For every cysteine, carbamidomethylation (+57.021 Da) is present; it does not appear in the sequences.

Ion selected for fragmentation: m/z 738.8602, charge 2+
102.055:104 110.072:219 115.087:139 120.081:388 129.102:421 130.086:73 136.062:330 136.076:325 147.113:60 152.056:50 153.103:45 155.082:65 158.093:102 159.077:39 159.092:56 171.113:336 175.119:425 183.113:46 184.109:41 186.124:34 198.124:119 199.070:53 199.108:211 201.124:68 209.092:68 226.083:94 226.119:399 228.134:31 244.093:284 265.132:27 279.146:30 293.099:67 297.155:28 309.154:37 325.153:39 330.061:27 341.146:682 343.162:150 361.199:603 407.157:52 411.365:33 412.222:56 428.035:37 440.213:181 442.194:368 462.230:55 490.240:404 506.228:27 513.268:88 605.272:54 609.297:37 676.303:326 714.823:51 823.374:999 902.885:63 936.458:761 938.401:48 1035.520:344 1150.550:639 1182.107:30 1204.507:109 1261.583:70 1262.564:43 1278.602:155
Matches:
#1 TPQDVIFADEWR 99%
Modifications: none; Molecular formula: C67H97N17O21; Monoisotopic mass: 1475.7045 Da; Precursor error: +0.9 ppm; Measured neutral mass: 1475.706 Da
Assignments: 102.055 (imm. E); 120.081 (imm. F); 158.093 (y1-NH3); 159.092 (imm. W); 171.113 (a2); 175.119 (y1); 198.124 (int(PQ-CO)); 199.108 (b2); 226.119 (int(PQ)); 244.093 (int(QD)); 309.154 (b3-H2O); 341.146 (int(PQD)); 343.162 (int(QDV)); 361.199 (y2); 440.213 (int(PQDV)); 442.194 (b4); 490.240 (y3); 605.272 (y4); 676.303 (y5); 823.374 (y6); 936.458 (y7); 1035.520 (y8); 1150.550 (y9); 1261.583 (y10-NH3); 1278.602 (y10)

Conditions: Conditions of this sample: organism: Bacillus sp. Protein cleavage by trypsin.